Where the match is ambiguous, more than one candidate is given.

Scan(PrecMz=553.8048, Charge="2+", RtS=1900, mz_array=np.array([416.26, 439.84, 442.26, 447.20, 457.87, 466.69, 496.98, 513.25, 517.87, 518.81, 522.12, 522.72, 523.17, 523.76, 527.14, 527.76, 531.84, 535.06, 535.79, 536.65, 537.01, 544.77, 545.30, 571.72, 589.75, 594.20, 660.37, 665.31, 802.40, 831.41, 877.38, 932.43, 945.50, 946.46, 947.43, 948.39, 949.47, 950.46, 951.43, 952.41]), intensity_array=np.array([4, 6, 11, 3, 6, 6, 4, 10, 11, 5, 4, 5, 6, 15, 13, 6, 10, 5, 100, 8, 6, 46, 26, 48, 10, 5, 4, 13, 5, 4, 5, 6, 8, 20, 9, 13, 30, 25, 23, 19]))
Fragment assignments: 544.77 = precursor-H2O++; 665.31 = y6; 442.26 = b1; 513.25 = b2; 932.43 = b6; 594.20 = y5; 831.41 = b5; 660.37 = b3; 447.20 = y4
Ranked matches:
1) [TMTpro]-HAFGNTR	near certain, 99%
Molecular formula: C42[13C]7H76N14[15N]2O13
Explained intensity: 18%
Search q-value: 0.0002
Measured neutral mass: 1105.595 Da

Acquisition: Source organism: Streptomyces formicae. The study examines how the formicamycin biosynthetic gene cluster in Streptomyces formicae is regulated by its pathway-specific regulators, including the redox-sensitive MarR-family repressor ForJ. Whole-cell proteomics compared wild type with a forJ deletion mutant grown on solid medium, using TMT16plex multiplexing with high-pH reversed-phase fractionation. Experimental condition: material: whole-cell biomass; medium: SFM agar; time: 5 days growth. The protease used was trypsin. Acquired on Orbitrap Eclipse with CID. Low-resolution MS/MS; allow 0.5 m/z on fragment masses.